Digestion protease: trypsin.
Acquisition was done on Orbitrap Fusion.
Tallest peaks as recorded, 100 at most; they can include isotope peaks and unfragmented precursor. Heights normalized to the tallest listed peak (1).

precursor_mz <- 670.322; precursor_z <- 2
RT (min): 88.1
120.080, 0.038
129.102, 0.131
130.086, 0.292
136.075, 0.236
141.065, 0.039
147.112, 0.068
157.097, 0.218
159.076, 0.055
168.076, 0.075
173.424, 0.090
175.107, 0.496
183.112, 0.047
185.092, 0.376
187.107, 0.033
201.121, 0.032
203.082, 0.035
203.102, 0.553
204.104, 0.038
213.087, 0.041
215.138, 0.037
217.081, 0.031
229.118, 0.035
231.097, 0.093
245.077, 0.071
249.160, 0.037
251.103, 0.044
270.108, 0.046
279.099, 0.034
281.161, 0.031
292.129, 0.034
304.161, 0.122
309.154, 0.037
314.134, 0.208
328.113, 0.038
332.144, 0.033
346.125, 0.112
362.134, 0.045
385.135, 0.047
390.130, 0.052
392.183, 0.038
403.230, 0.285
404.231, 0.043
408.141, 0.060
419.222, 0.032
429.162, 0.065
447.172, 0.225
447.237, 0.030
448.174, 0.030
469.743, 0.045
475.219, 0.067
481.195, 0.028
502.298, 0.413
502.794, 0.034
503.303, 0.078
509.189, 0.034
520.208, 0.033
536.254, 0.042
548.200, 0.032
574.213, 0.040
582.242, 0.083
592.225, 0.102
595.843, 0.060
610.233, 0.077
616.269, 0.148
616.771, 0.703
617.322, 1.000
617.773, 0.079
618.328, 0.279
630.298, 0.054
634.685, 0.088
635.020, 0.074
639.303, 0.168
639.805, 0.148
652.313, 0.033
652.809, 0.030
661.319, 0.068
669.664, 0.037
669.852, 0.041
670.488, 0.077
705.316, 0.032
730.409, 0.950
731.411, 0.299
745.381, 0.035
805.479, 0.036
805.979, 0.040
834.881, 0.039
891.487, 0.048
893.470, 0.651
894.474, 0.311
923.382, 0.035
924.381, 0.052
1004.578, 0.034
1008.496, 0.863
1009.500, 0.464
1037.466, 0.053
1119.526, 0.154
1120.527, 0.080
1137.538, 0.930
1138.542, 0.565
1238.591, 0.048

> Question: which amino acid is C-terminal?
R (arginine).

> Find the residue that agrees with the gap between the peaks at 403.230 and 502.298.
Difference 99.068, in line with valine (V) (residue mass 99.068).

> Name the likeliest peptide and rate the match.
- TTEDYIDVVER - 0.99

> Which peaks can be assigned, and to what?
| m/z | ion |
|---|---|
| 136.075 | immonium Y |
| 175.107 | a(2)+ |
| 185.092 | b(2)-H2O+ |
| 201.121 | internal ID-CO |
| 203.102 | b(2)+ |
| 204.104 | b(2)+ M+1 |
| 213.087 | internal TE-H2O |
| 217.081 | internal ED-CO |
| 229.118 | internal ID |
| 231.097 | internal TE |
| 245.077 | internal ED |
| 251.103 | internal DY-CO |
| 279.099 | internal DY |
| 304.161 | y(2)+ |
| 314.134 | b(3)-H2O+ |
| 328.113 | internal TED-H2O |
| 332.144 | b(3)+ |
| 346.125 | internal TED |
| 390.130 | internal EDY-H2O |
| 392.183 | internal DYI |
| 403.230 | y(3)+ |
| 404.231 | y(3)+ M+1 |
| 408.141 | internal EDY |
| 429.162 | b(4)-H2O+ |
| 447.172 | b(4)+ |
| 447.237 | y(7)++ |
| 448.174 | b(4)+ M+1 |
| 502.298 | y(4)+ |
| 503.303 | y(4)+ M+1 |
| 509.189 | internal TEDY |
| 582.242 | a(5)+ |
| 592.225 | b(5)-H2O+ |
| 610.233 | b(5)+ |
| 617.322 | y(5)+ |
| 618.328 | y(5)+ M+1 |
| 661.319 | prec-H2O++ |
| 705.316 | b(6)-H2O+ |
| 730.409 | y(6)+ |
| 731.411 | y(6)+ M+1 |
| 893.470 | y(7)+ |
| 894.474 | y(7)+ M+1 |
| 1008.496 | y(8)+ |
| 1009.500 | y(8)+ M+1 |
| 1119.526 | y(9)-H2O+ |
| 1120.527 | y(9)-H2O+ M+1 |
| 1137.538 | y(9)+ |
| 1138.542 | y(9)+ M+1 |
| 1238.591 | y(10)+ |